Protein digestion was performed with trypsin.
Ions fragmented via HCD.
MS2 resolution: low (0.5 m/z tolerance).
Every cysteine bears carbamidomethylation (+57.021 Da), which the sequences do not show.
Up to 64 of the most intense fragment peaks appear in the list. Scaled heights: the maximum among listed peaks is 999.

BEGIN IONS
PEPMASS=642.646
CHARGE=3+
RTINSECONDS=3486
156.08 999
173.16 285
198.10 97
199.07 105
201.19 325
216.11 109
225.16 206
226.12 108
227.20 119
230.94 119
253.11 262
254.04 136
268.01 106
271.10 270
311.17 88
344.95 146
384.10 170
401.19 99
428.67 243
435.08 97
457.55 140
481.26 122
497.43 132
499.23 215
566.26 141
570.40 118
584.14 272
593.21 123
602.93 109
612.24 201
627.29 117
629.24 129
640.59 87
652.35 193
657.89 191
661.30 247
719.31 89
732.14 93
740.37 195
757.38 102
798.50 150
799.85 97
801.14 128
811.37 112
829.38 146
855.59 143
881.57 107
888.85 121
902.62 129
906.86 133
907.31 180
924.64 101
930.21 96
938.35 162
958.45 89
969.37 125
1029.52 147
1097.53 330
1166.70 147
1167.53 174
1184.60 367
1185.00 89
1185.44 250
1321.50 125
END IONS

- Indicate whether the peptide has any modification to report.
  No, nothing to report.

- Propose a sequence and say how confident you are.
  LSQEFHSLEDKLDLDH
Reliability: 0.99

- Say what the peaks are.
  * 156.08 = y1
* 1184.60 = y10
* 1097.53 = y9
* 201.19 = b2
* 173.16 = a2
* 271.10 = y2
* 253.11 = y2-H2O
* 661.30 = y11^2+
* 499.23 = y4
* 612.24 = y5
* 740.37 = y6
* 657.89 = b11^2+
* 1167.53 = y10-NH3
* 384.10 = y3
* 829.38 = b7
* 906.86 = y15^2+
* 1321.50 = y11
* 811.37 = b7-H2O
* 799.85 = y13^2+
* 311.17 = b3-H2O

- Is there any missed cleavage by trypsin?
  1, located after K11.

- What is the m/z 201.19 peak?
  The peak at m/z 201.19 belongs to b2, i.e. the first 2 residues (LS), charge 1+.

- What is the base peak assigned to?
  The peak at m/z 156.08 belongs to y1, i.e. the last residue (H), charge 1+.

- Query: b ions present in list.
  b2, b7 and b11.